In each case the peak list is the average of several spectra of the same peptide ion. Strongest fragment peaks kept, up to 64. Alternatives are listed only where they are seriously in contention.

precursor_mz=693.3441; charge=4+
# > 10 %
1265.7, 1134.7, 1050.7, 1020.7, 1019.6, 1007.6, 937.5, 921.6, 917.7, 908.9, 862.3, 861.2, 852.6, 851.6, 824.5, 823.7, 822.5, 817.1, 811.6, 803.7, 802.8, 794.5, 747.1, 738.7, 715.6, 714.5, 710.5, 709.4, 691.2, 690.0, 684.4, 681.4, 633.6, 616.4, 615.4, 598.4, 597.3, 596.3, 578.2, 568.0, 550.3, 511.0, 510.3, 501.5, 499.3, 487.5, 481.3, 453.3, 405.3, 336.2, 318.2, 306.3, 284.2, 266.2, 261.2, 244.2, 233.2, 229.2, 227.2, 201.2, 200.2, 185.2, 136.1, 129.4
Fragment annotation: 136.1 [immonium Y] | 201.2 [a2] | 229.2 [b2] | 266.2 [y2-H2O] | 284.2 [y2] | 568.0 [y10^2] | 615.4 [y5] | 616.4 [y5 iso1] | 633.6 [y11^2] | 690.0 [y12^2] | 709.4 [b6] | 710.5 [b6 iso1] | 714.5 [y6] | 715.6 [y6 iso1] | 747.1 [y13^2] | 811.6 [y14^2] | 851.6 [y7] | 852.6 [y7 iso1] | 861.2 [y15^2] | 917.7 [y16^2] | 937.5 [b8] | 1019.6 [y9] | 1020.7 [y9 iso1] | 1050.7 [b9] | 1134.7 [y10] | 1265.7 [y11]
Candidate: DLPYGYDILVENLMDPAHVPYAHK (prob. 99%)
Elemental formula: C128H188N30O37S; Theoretical neutral mass: 2769.3472 Da; Explained intensity: 55%; Residues the ladder does not order: D1-L2, P3-Y6, D7-I8, P16-A17, P20-A22, H23-K24

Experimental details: Organism(s): Zea mays. MS2 fragmentation method: HCD. Low-resolution MS/MS; allow 0.5 m/z on fragment masses.